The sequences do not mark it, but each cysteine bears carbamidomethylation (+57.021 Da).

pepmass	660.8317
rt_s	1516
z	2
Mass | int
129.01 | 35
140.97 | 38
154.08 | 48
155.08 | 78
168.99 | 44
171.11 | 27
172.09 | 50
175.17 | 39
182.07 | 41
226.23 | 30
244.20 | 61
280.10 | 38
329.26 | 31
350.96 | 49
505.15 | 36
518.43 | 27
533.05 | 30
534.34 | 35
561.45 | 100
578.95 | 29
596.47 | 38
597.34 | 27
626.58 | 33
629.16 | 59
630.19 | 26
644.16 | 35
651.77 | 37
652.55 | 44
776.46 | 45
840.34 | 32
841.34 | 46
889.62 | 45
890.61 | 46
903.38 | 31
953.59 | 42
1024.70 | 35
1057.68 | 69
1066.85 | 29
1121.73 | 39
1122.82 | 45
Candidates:
1. QAPALSM[+15.9949]TSSSPK - 99%
PTMs: oxidation on M7; Elemental formula: C54H93N15O21S; Calculated monoisotopic mass: 1319.6391 Da; Explained intensity: 34%; Bonds covered: 7 of 12; Protein: Nascent polypeptide-associated complex subunit alpha, muscle-specific form (NACA, E9PAV3); Residues: 907-919; Species: Homo sapiens; Measured neutral mass: 1319.649 Da
Assigned peaks: 172.09 (a2), 182.07 (b2-H2O), 226.23 (y2-H2O), 244.20 (y2), 280.10 (b3-NH3), 505.15 (y5), 561.45 (y11^2+), 651.77 (prec-H2O^2+), 840.34 (y8), 903.38 (b9), 953.59 (y9), 1024.70 (y10), 1121.73 (y11)

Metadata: Taxonomy: Homo sapiens. Sample details: material: endomyocardial biopsy, amyloid-rich microdissected area; clinical group: cardiac amyloidosis; extract: S-Trap tryptic digest. The proteins had been digested by trypsin. Tandem mass spectra were obtained on Orbitrap Fusion by means of HCD fragmentation. Fragment tolerance: 0.5 m/z.